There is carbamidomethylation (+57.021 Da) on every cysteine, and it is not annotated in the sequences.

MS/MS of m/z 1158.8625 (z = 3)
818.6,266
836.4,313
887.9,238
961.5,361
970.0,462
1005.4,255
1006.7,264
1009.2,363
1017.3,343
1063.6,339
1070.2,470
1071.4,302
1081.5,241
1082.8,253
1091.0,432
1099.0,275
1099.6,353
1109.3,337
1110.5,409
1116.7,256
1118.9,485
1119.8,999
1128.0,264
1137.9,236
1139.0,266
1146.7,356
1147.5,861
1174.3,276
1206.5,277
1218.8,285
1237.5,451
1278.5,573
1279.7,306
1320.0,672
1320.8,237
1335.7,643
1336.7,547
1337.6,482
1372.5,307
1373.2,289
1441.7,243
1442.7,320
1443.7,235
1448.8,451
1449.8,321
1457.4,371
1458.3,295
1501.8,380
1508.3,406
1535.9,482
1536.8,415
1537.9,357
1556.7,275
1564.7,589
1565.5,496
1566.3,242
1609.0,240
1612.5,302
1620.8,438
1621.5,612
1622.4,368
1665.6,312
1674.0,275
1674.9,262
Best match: KESESCDCLQGFQ(deam)MTHSLGGGTGSGMGTLLISK
Confidence: 35%
Lower-ranked matches: KESESCDCLQ(deam)GFQMTHSLGGGTGSGMGTLLISK - 20%
The site of the modification is ambiguous.
Precursor neutral mass: 3473.566 Da
Marked peaks (best match):
1119.8  y(23)^2+
1335.7  y(15)
1621.5  b(31)^2+
1564.7  b(30)^2+
1278.5  b(24)^2+
1336.7  y(15) isotope
1535.9  y(17)
1448.8  y(16)
1237.5  b(10)
1091.0  y(22)^2+
1536.8  y(17) isotope
1508.3  b(29)^2+
1063.6  y(11)
1449.8  y(16) isotope
836.4  b(7)
1372.5  b(26)^2+
1206.5  b(22)^2+
1099.0  b(19)^2+
1674.0  y(32)^2+
1006.7  y(10)
1441.7  b(12)
1081.5  a(9) or b(31)^3+
887.9  y(19)^2+

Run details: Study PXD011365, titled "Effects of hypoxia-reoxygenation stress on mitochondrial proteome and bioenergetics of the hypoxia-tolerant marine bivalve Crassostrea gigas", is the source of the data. The biological source of the sample is Magallana gigas. Recorded for this sample: material: gill mitochondria; extract: phosphoprotein-enriched mitochondrial proteins. Proteins were digested with trypsin. The fragment scans are low resolution (about ±0.5 m/z).